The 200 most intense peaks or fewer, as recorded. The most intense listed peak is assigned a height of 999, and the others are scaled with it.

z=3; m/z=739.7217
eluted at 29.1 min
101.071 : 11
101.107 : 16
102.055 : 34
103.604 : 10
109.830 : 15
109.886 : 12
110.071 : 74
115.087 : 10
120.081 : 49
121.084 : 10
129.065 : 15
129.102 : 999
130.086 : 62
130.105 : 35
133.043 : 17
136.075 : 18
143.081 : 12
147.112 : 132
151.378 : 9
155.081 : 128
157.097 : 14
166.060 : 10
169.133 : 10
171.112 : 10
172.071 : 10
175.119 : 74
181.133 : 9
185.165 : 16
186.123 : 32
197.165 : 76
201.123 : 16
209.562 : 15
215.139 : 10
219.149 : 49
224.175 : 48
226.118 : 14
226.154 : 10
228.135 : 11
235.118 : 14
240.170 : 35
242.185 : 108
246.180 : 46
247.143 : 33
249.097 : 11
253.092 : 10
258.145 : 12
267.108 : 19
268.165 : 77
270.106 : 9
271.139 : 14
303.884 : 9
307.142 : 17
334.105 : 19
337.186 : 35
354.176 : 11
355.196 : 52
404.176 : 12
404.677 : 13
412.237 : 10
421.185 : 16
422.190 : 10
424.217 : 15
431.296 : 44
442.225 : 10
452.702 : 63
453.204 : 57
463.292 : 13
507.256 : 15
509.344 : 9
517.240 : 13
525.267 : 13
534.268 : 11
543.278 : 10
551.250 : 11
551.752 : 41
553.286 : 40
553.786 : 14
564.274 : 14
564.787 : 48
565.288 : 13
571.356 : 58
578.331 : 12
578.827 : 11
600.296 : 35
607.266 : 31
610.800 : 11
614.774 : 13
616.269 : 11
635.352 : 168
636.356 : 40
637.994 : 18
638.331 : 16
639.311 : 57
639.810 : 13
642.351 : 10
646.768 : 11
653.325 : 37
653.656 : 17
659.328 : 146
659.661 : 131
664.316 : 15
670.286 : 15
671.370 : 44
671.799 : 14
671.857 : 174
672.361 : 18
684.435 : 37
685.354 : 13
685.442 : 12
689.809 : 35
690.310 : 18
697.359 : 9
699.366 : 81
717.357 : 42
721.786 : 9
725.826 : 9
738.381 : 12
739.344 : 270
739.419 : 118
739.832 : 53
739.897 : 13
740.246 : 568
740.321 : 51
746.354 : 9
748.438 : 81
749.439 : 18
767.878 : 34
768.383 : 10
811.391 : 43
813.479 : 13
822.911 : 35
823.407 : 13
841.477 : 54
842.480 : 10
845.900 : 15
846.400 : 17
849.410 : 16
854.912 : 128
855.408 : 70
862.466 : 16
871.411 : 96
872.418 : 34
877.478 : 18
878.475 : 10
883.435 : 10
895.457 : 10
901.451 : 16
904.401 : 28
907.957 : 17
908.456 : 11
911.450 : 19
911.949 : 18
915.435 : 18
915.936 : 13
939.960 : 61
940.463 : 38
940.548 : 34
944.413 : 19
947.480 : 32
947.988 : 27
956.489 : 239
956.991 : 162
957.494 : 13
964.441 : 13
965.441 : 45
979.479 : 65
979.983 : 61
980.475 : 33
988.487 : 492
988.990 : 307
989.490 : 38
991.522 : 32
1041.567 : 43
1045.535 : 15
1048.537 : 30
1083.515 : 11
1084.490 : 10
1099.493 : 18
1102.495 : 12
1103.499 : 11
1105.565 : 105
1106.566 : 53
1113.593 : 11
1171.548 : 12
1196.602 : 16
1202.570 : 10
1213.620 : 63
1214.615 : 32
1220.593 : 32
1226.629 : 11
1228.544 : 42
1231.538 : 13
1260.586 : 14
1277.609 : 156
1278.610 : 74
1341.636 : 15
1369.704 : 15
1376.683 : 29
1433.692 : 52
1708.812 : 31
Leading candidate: KIPGISSTGVGDGGNELGM(+15.99)GKVK, probability 99%
Precursor error: -1.7 ppm; Share of listed intensity explained: 59%; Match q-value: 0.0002; Measured neutral mass: 2216.143 Da; Residues the ladder does not order: K1-I2, G20-K21
Ion assignments:
ion	m/z
y1 +K	147.112
y2 +V	246.180
y4 +GK	431.296
y5 +M(+15.99)	578.331
y6 +G	635.352
y7 +L	748.438
y8 +E	877.478
y9 +N	991.522
y10 +G	1048.537
y11 +G	1105.565
y11 2+	553.286
y12 +D	1220.593
y12 2+	610.800
y13 +G	1277.609
y13 2+	639.311
y14 +V	1376.683
y15 +G	1433.692
y15 2+	717.357
y16 2+ +T	767.878
y17 2+ +S	811.391
y18 +S	1708.812
y18 2+	854.912
y19 2+ +I	911.450
y20 2+ +G	939.960
y21 2+ +P	988.487
y21 3+	659.328
b2 +KI	242.185
b5 +PGI	509.344
b9	841.477
b10 +V	940.548
b14	1226.629
y1-H2O	129.102
y1-NH3	130.086
y6-CH4SO	571.356
y7-CH4SO	684.435
y11-CH4SO	1041.567
y12-H2O	1202.570
y13-CH4SO	1213.620
y13-NH3	1260.586
y15-CH4SO	1369.704
y15-CH4SO 2+	685.354
y18-CH4SO 2+	822.911
y18-H2O 2+	845.900
y20-CH4SO 2+	907.957
y21-CH4SO 2+	956.489
y21-H2O 2+	979.479
b2-H2O	224.175
b9-H2O 2+	412.237
a1	101.107
a9	813.479
int(GIS)	258.145
int(IPG)	268.165
int(PGIS)	355.196
int(PGISS)	442.225
int(PGISST)	543.278
E immonium	102.055
y1-H2O 13C	130.105
y11 2+ 13C	553.786
y6 13C	636.356
y13 2+ 13C	639.810
y21 3+ 13C	659.661
y7-CH4SO 13C	685.442
y7 13C	749.439
y16 2+ 13C	768.383
y18-CH4SO 2+ 13C	823.407
b9 13C	842.480
y18-H2O 2+ 13C	846.400
y18 2+ 13C	855.408
y8 13C	878.475
y20-CH4SO 2+ 13C	908.456
y19 2+ 13C	911.949
y20 2+ 13C	940.463
y21-CH4SO 2+ 13C	956.991
y21-CH4SO 2+ 13C2	957.494
y21-H2O 2+ 13C	979.983
y21 2+ 13C	988.990
y21 2+ 13C2	989.490
y11 13C	1106.566
y13-CH4SO 13C	1214.615
y13 13C	1278.610

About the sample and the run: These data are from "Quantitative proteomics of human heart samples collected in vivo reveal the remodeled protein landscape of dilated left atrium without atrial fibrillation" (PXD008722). Sample source (organism): Homo sapiens. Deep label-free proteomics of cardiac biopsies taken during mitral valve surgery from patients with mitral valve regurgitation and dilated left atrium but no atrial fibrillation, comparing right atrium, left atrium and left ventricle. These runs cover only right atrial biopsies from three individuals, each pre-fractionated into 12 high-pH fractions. Sample conditions: material: right atrium biopsy; clinical group: mitral valve regurgitation; fraction: 11. The sample was digested using trypsin. For these measurements the instrument was Q Exactive and fragmentation was done by HCD.